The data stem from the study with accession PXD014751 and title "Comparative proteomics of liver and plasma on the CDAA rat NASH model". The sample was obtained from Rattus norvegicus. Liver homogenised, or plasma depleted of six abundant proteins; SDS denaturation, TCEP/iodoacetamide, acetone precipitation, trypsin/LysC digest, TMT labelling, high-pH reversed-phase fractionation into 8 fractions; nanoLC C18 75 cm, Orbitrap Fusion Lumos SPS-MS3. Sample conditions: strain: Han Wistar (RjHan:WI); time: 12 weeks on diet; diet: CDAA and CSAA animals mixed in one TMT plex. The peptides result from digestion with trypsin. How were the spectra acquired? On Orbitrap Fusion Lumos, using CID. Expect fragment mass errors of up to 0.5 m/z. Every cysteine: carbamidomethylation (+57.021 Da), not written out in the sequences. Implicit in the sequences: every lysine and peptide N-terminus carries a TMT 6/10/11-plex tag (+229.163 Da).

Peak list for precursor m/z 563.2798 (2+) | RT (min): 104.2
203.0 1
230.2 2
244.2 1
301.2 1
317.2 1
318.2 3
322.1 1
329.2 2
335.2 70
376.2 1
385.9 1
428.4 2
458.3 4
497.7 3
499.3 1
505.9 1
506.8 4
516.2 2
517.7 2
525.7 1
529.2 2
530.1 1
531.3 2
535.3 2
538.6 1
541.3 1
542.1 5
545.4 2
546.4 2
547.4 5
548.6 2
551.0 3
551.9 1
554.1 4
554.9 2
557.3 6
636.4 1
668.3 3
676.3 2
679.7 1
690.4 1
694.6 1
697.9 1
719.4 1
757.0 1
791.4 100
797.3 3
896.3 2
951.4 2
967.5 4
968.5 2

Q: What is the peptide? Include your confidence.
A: VEAFDCR
Estimated confidence: secure, 98%

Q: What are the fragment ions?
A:
- y2-NH3, 318.2
- y2, 335.2
- b2, 458.3
- b3, 529.2
- y5, 668.3
- b4, 676.3
- b5, 791.4
- y6, 797.3
- b6, 951.4

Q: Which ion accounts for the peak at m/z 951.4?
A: At m/z 951.4: b6, corresponding to the first 6 residues (VEAFDC), charge 1+.

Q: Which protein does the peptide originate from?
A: Acetyl-coenzyme A thioesterase (Acot12, Q99NB7), residues 266 to 272.